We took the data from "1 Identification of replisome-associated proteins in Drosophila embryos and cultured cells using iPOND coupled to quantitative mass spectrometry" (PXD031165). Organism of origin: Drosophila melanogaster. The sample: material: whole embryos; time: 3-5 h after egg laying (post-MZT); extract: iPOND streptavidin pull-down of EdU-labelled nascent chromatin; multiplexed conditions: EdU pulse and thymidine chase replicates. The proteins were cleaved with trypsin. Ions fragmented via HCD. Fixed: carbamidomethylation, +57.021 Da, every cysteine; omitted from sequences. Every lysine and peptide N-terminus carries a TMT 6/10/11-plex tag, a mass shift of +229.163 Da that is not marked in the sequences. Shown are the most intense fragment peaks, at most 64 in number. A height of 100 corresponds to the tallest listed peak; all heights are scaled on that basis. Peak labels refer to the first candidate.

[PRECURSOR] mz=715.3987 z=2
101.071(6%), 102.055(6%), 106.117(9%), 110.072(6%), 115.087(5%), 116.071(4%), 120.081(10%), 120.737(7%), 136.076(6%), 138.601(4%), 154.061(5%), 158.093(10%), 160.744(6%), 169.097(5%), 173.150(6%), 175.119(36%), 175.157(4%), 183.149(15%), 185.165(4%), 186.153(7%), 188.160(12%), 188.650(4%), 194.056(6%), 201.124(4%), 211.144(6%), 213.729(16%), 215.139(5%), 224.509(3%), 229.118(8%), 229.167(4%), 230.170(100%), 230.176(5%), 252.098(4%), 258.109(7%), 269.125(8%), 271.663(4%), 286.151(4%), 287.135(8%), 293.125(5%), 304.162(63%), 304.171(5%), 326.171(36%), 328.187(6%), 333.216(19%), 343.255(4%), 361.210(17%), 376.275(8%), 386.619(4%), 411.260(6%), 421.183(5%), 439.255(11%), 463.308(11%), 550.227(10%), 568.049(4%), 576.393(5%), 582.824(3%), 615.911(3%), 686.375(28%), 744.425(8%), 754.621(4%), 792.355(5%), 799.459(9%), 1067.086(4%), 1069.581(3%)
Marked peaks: {"y1": 175.119, "y2": 304.162, "y6": 744.425, "y9": 1069.581, "b1": 361.210, "b4": 686.375, "b5": 799.459, "y1-NH3": 158.093, "y2-H2O": 286.151, "y2-NH3": 287.135, "a1": 333.216, "int(PID)": 326.171, "int(DLV)": 328.187, "int(PIDL)": 439.255, "imm(E)": 102.055, "intact tag": 230.170}
Possible sequences:
1. MPIDLVIDER: very strong, 99%
Elemental formula: C60[13C]4H109N14[15N]O19S
Calculated monoisotopic mass: 1428.7849 Da
Intensity explained: 56%
Backbone bonds with an ion: 5 of 9
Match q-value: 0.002
Stretches of unproven order: P2-D4, V6-D8